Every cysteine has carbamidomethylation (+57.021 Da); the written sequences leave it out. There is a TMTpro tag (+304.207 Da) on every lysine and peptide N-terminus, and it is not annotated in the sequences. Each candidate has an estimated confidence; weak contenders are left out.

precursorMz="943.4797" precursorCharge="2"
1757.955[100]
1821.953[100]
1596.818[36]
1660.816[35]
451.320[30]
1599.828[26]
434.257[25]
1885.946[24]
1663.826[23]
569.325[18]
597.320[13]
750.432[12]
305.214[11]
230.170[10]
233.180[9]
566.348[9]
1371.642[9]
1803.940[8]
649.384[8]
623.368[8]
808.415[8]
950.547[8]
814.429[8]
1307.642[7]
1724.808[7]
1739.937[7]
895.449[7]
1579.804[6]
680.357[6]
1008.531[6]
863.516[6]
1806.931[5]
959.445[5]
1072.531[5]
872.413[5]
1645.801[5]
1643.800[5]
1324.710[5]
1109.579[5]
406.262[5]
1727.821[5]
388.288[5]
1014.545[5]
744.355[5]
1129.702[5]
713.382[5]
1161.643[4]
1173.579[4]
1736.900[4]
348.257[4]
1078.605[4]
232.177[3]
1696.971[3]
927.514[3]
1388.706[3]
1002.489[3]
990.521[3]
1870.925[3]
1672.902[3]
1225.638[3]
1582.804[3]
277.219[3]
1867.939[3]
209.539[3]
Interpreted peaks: y_1 = 451.32, y_2 = 566.35, y_3 = 713.38, y_4 = 814.43, y_5 = 927.51, y_6 = 1014.55, b_1 = 434.26, b_2 = 597.32, b_3 = 744.36, b_4 = 872.41, b_5 = 959.45, b_6 = 1072.53, b_7 = 1173.58, y_3-CH4SO = 649.38, y_4-CH4SO = 750.43, y_5-CH4SO = 863.52, y_6-CH4SO = 950.55, y_7-CH4SO = 1078.61, y_8-CH4SO = 1225.64, y_9-CH4SO = 1388.71, b_3-CH4SO = 680.36, b_4-CH4SO = 808.42, b_5-CH4SO = 895.45, b_6-CH4SO = 1008.53, b_7-CH4SO = 1109.58, b_9-CH4SO = 1371.64, a_1 = 406.26, a_2 = 569.33, p = 1885.95, tag ion = 305.21
What it could be:
- EYM(ox)QSLTM(ox)DK - 0.99
Mods: oxidation on M3 and oxidation on M8 | Cleavages seen: 9 of 9 | Species: Python bivittatus

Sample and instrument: Sample organism: Python bivittatus. The sample: material: heart ventricle tissue; mixed: pooled feeding timepoints (TMT multiplex). Cleaved with trypsin. Acquired on Q Exactive HF-X. Where isotope peaks gave a fragment's charge, it was converted to its singly charged m/z.